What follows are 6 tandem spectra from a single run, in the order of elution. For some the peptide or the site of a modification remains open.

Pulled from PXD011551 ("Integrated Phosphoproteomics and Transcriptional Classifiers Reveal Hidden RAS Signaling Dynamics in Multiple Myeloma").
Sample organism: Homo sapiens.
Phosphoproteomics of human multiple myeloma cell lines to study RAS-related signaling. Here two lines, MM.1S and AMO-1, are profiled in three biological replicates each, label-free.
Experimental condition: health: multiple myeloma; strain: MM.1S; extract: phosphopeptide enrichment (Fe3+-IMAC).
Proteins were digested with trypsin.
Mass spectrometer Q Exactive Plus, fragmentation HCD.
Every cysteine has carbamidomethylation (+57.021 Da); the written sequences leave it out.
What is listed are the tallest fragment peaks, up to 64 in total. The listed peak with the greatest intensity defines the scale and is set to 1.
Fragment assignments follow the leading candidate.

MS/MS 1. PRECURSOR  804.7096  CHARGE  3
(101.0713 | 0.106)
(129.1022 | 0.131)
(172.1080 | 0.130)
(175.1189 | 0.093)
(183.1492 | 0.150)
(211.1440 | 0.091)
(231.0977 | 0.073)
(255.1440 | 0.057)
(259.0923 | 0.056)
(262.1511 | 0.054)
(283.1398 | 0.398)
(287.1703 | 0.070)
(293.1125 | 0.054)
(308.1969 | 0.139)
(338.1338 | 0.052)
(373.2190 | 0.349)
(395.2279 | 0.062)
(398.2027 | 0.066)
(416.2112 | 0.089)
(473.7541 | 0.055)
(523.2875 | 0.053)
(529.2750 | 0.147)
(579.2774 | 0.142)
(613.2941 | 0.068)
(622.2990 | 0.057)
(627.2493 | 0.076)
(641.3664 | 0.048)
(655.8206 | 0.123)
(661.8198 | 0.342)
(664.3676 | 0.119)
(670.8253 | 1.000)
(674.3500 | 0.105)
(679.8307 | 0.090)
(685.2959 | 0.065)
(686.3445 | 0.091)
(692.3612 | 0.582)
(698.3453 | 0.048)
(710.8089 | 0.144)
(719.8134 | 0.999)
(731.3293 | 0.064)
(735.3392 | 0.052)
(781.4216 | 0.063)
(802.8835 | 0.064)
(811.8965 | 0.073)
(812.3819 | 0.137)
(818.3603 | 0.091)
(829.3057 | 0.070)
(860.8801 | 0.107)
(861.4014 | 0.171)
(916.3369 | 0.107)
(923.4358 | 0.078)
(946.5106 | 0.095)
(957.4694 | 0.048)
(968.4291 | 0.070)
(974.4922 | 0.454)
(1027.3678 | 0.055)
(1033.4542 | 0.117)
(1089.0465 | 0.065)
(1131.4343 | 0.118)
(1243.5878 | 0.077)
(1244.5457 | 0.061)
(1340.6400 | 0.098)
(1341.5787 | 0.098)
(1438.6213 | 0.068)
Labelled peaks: 175.12 = y1 +R | 373.22 = y3 +PT | 627.25 = y5 +SS(ph) | 829.31 = y7 +SD | 916.34 = y8 +S | 1131.43 = y10 +SQ | 1341.58 = y12 +PL | 1438.62 = y13 +P | 719.81 = y13++ | 860.88 = y16++ +PGQ | 287.17 = b3 +TGK | 416.21 = b4 +E | 579.28 = b5 +Y | 692.36 = b6 +I | 974.49 = b9 +PGQ | 529.28 = y5-H3PO4 | 731.33 = y7-H3PO4 | 818.36 = y8-H3PO4 | 1027.37 = y9-NH3 | 1033.45 = y10-H3PO4 | 1243.59 = y12-H3PO4 | 622.30 = y12-H3PO4++ | 1340.64 = y13-H3PO4 | 670.83 = y13-H3PO4++ | 710.81 = y13-H2O++ | 811.90 = y16-H3PO4++ | 398.20 = b4-H2O | 674.35 = b6-H2O | 957.47 = b9-NH3 | 664.37 = a6 | 183.15 = int. IP-CO | 211.14 = int. IP | 283.14 = int. PGQ | 293.11 = int. EY | 308.20 = int. PPL | 395.23 = int. PPLS | 523.29 = int. PPLSQ | 101.07 = immonium Q
Potential peptides:
#1 TGKEYIPGQPPLSQSSDSS(ph)PTR	75%
#2 TGKEYIPGQPPLSQSSDS(ph)SPTR	25%
The peaks do not settle the modification site.
Protein match: Bifunctional glutamate/proline--tRNA ligase (EPRS1, P07814)
Taxon: Homo sapiens
Observed mass: 2411.107 Da

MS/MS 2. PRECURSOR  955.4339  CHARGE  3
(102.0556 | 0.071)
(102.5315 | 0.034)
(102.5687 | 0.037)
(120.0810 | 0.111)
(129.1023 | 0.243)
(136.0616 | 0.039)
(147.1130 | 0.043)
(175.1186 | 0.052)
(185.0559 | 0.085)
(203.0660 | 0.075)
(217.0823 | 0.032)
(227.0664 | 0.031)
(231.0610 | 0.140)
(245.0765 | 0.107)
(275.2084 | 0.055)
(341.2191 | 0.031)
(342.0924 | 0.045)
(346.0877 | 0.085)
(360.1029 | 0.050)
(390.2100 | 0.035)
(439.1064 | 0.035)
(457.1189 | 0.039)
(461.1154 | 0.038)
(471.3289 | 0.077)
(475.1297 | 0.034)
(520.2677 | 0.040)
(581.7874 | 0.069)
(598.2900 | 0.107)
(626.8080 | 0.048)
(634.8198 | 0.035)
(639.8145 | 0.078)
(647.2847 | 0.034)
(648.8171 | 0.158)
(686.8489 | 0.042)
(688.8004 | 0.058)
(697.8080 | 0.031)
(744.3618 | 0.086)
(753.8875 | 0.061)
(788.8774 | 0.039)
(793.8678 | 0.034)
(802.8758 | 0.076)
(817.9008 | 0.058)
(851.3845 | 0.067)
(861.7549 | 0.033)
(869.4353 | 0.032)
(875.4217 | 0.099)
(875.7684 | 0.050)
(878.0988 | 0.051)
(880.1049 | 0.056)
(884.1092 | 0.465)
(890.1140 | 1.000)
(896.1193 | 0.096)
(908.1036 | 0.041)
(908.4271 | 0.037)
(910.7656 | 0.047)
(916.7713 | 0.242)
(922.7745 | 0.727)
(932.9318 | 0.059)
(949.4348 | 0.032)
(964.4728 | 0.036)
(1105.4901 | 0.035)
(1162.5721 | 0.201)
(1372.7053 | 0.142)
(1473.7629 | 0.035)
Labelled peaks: 175.12 = y1 +R | 390.21 = y3 +NT | 851.38 = y8 | 964.47 = y9 +I | 1162.57 = y11 +PT | 581.79 = y11++ | 1372.71 = y13 +PL | 686.85 = y13++ | 1473.76 = y14 +T | 520.27 = b9-H3PO4++ | 647.28 = b11-H3PO4++ | 697.81 = b12-H3PO4++ | 802.88 = b14-H3PO4++ | 922.77 = precursor-H3PO4+++ | 949.43 = precursor-H2O+++ | 102.06 = immonium E
Potential peptides:
#1 LREQGTES(ph)RS(ph)STPLPTISSSAENTR	20%
#2 LREQGTES(ph)RSS(ph)TPLPTISSSAENTR	20%
#3 LREQGT(ph)ESRS(ph)STPLPTISSSAENTR	15%
#4 LREQGT(ph)ESRSS(ph)TPLPTISSSAENTR	10%
The peaks do not settle the modification site.
Observed mass: 2863.280 Da

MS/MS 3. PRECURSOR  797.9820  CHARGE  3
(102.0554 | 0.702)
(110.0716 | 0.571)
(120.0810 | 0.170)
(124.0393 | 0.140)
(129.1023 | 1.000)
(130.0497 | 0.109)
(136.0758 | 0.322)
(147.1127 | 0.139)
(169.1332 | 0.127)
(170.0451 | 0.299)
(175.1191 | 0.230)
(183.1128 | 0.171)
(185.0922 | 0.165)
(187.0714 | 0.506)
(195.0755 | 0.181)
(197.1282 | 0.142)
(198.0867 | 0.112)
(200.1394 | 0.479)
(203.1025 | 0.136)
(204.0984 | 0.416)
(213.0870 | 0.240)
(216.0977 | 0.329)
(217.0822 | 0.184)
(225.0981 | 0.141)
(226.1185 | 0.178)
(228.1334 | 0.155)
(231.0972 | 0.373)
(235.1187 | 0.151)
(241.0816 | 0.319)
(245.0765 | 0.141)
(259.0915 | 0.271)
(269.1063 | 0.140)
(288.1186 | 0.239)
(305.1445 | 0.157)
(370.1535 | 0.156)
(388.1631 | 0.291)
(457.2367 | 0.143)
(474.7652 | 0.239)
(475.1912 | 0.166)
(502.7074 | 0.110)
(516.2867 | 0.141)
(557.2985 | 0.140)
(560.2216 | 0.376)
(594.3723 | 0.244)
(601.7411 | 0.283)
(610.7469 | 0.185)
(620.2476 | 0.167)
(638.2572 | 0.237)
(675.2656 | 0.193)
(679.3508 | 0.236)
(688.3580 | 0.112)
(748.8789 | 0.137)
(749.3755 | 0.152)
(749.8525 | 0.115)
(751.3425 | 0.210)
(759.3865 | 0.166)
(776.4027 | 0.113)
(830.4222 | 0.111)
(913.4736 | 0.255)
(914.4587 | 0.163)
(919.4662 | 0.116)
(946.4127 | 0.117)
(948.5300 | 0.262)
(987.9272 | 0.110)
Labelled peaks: 204.10 = y2 +NA | 305.14 = y3 +T | 776.40 = y7 | 388.16 = b3 +YSH | 475.19 = b4 +S | 638.26 = b5 +Y | 751.34 = b6 +L | 187.07 = y2-NH3 | 288.12 = y3-NH3 | 759.39 = y7-NH3 | 830.42 = y8-NH3 | 370.15 = b3-H2O | 620.25 = b5-H2O | 102.06 = immonium E | 110.07 = immonium H | 136.08 = immonium Y
Potential peptides:
#1 YSHSYLS(ph)DS(ph)DTEAKLTETNA	35%
#2 YSHSYLS(ph)DSDT(ph)EAKLTETNA	25%
#3 YSHSYLSDS(ph)DT(ph)EAKLTETNA	25%
The peaks do not settle the modification site.
Protein match: Unconventional myosin-XVIIIa (MYO18A, Q92614)
Taxon: Homo sapiens
Observed mass: 2390.924 Da

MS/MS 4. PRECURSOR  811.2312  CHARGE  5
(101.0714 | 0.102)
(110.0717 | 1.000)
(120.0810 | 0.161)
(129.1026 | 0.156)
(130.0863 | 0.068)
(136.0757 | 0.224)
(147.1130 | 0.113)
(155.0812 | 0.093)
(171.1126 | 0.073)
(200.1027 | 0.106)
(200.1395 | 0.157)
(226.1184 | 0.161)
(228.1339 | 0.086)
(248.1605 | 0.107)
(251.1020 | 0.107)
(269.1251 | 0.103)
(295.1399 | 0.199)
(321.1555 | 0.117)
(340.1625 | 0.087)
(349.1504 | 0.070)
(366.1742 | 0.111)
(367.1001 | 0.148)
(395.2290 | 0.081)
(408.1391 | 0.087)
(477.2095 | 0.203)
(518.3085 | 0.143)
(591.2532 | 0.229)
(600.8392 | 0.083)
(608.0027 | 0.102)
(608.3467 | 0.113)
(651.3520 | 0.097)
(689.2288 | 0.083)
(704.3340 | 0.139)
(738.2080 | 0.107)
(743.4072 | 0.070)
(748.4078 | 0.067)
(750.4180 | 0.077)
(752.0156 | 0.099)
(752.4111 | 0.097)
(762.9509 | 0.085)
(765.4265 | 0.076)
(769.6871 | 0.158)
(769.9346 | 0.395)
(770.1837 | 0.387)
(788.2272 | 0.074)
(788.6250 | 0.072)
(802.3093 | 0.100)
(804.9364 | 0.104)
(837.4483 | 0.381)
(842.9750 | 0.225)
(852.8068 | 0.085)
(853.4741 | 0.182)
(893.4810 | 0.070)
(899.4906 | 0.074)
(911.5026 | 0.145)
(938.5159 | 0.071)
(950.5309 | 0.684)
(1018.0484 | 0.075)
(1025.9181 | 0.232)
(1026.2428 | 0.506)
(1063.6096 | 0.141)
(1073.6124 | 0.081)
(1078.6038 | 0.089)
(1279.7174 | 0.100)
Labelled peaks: 147.11 = y1 +K | 248.16 = y2 +T | 395.23 = y3 +F | 651.35 = y5 +QQ | 750.42 = y6 +V | 837.45 = y7 +S | 950.53 = y8 +L | 1063.61 = y9 +I | 600.84 = y10++ +H | 842.98 = y15++ | 911.50 = y16++ +H | 608.00 = y16+++ | 1279.72 = y23++ | 853.47 = y23+++ | 1025.92 = y28+++ | 1078.60 = y30+++ +GT | 200.10 = b2 +QA | 367.10 = b3 +S(ph) | 129.10 = y1-H2O | 130.09 = y1-NH3 | 269.13 = b3-H3PO4 | 366.17 = b4-H3PO4 | 689.23 = b6-NH3 | 802.31 = b7-NH3 | 101.07 = a1 | 155.08 = int. PG | 171.11 = int. LG | 200.14 = int. NL-CO | 226.12 = int. PQ | 228.13 = int. NL | 340.16 = int. PQN | 518.31 = int. PGLLH | 110.07 = immonium H | 120.08 = immonium F
Potential peptides:
#1 QAS(ph)PQNLGTPGLLHPQTSPLLHSLVGQHILSVQQFTK	90%
Modifications: phosphorylation on S3
Calculated mass: 4051.1044 Da
Matched intensity: 58%
Protein match: Multifunctional protein CAD (CAD, P27708)
Taxon: Homo sapiens
Observed mass: 4051.120 Da

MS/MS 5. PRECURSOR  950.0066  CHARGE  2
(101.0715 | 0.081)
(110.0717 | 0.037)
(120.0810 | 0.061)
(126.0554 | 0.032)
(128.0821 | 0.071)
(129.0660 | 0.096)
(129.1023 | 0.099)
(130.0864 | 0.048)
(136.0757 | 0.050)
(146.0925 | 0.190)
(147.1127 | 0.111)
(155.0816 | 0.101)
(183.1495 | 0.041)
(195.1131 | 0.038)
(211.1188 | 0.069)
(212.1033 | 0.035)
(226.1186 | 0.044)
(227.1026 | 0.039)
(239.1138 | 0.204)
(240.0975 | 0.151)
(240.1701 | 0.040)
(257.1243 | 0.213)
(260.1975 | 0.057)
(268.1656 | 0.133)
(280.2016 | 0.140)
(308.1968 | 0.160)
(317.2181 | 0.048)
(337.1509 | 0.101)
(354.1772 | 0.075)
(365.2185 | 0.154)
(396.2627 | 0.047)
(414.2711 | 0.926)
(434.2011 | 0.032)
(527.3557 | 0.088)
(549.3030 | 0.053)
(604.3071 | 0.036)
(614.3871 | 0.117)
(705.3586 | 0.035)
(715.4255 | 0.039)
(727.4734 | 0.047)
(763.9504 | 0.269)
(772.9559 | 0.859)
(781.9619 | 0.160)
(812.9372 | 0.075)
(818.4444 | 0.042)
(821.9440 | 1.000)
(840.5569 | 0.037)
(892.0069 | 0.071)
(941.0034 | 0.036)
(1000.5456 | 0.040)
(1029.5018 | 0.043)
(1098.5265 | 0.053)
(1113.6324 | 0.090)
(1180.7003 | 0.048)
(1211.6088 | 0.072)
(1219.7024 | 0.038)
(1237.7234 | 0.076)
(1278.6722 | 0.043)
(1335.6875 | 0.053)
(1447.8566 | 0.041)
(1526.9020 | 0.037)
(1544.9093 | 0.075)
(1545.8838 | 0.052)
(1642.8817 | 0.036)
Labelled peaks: 147.11 = y1 +K | 260.20 = y2 +L | 317.22 = y3 +G | 414.27 = y4 +P | 527.36 = y5 +L | 614.39 = y6 +S | 727.47 = y7 +L | 840.56 = y8 +L | 1278.67 = y12 | 1335.69 = y13 +G | 1642.88 = y16 +PPL | 821.94 = y16++ | 257.12 = b2 +QQ | 354.18 = b3 +P | 129.10 = y1-H2O | 130.09 = y1-NH3 | 396.26 = y4-H2O | 1180.70 = y12-H3PO4 | 1237.72 = y13-H3PO4 | 1447.86 = y15-H3PO4 | 1544.91 = y16-H3PO4 | 772.96 = y16-H3PO4++ | 812.94 = y16-H2O++ | 239.11 = b2-H2O | 240.10 = b2-NH3 | 337.15 = b3-NH3 | 434.20 = b4-NH3 | 604.31 = b6-NH3 | 101.07 = a1 | 941.00 = precursor-H2O++ | 155.08 = int. GP | 195.11 = int. PP | 226.12 = int. QP | 268.17 = int. PLG | 308.20 = int. PPL | 365.22 = int. PPLG | 549.30 = int. PPLGPS
Potential peptides:
#1 QQPPLGPSSS(ph)LLSLPGLK	40%
#2 QQPPLGPSS(ph)SLLSLPGLK	40%
#3 QQPPLGPS(ph)SSLLSLPGLK	20%
The peaks do not settle the modification site.
Protein match: TBC1 domain family member 10B (TBC1D10B, Q4KMP7)
Taxon: Homo sapiens
Observed mass: 1897.999 Da

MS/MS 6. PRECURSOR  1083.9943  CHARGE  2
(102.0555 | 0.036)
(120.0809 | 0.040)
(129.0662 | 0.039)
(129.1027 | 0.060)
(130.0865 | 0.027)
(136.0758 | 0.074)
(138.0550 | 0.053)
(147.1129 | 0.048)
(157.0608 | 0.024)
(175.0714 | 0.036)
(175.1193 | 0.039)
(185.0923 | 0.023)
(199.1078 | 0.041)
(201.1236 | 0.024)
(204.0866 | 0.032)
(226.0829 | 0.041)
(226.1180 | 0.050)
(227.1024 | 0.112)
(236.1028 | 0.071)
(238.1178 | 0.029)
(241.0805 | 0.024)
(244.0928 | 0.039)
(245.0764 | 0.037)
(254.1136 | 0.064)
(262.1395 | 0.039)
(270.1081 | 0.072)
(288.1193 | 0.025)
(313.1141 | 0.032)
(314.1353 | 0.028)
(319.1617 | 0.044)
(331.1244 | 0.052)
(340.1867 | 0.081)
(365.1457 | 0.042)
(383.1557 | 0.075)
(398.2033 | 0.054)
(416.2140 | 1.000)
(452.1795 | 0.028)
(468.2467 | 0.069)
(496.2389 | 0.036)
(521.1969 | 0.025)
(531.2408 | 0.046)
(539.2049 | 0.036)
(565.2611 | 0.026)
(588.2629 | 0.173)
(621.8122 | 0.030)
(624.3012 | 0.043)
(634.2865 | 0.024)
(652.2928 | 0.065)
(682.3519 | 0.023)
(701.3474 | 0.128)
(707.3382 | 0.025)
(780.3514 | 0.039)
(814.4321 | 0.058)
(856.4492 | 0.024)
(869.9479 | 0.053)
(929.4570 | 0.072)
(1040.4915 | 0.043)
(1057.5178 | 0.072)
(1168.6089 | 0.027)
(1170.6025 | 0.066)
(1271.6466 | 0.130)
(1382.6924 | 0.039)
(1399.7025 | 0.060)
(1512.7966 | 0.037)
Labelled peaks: 147.11 = y1 +K | 262.14 = y2 +D | 319.16 = y3 +G | 416.21 = y4 +P | 531.24 = y5 +D | 588.26 = y6 +G | 701.35 = y7 +L | 814.43 = y8 +I | 929.46 = y9 +D | 1057.52 = y10 +Q | 1170.60 = y11 +L | 1271.65 = y12 +T | 1399.70 = y13 +Q | 1512.80 = y14 +L | 869.95 = y16++ +PE | 175.07 = b2 +SS | 129.10 = y1-H2O | 130.09 = y1-NH3 | 398.20 = y4-H2O | 1382.69 = y13-NH3 | 157.06 = b2-H2O | 244.09 = b3-H2O | 331.12 = b4-H3PO4 | 199.11 = int. PE-CO | 227.10 = int. PE | 270.11 = int. GDP | 340.19 = int. PEL | 468.25 = int. PELQ | 102.06 = immonium E
Potential peptides:
#1 SSSS(ph)PELQTLQDILGDPGDK	60%
#2 S(ph)SSSPELQTLQDILGDPGDK	20%
#3 SSS(ph)SPELQTLQDILGDPGDK	15%
The peaks do not settle the modification site.
Protein match: Tuberin (TSC2, P49815)
Taxon: Homo sapiens
Observed mass: 2165.974 Da